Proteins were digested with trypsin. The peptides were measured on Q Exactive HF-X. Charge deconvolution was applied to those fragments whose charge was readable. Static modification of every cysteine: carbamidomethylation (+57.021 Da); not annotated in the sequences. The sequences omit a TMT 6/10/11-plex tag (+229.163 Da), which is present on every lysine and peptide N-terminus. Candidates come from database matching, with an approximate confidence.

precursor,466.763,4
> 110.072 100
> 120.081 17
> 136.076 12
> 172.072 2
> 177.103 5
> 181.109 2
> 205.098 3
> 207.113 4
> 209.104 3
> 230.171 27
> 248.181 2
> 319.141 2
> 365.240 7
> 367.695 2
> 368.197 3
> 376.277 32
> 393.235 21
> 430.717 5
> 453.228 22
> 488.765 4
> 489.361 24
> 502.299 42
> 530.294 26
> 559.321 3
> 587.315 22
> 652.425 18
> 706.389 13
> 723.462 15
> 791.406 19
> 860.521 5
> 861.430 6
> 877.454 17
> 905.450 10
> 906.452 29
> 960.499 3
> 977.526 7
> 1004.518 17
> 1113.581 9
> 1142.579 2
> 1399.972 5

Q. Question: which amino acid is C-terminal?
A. Lysine [K].

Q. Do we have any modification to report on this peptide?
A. None to report.

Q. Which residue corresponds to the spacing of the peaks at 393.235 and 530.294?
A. Between the peaks lies a gap of 137.059, matching histidine (H), for which the residue mass is 137.059.

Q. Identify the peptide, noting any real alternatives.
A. YHGFGNVHAYLK (confidence 99%)

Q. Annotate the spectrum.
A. 376.277 y1, 489.361 y2, 652.425 y3, 723.462 y4, 860.521 y5, 393.235 b1, 530.294 b2, 587.315 b3, 367.695 b4^2+, 791.406 b5, 905.450 b6, 453.228 b6^2+, 1004.518 b7, 365.240 a1, 502.299 a2, 559.321 a3, 877.454 a6, 172.072 GN internal, 177.103 GF-CO internal, 181.109 HA-CO internal, 205.098 GF internal, 209.104 HA internal, 319.141 FGN internal, 110.072 immonium H, 120.081 immonium F, 136.076 immonium Y, 230.171 intact tag

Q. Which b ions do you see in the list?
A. b1, b2, b3, b4, b5, b6 and b7.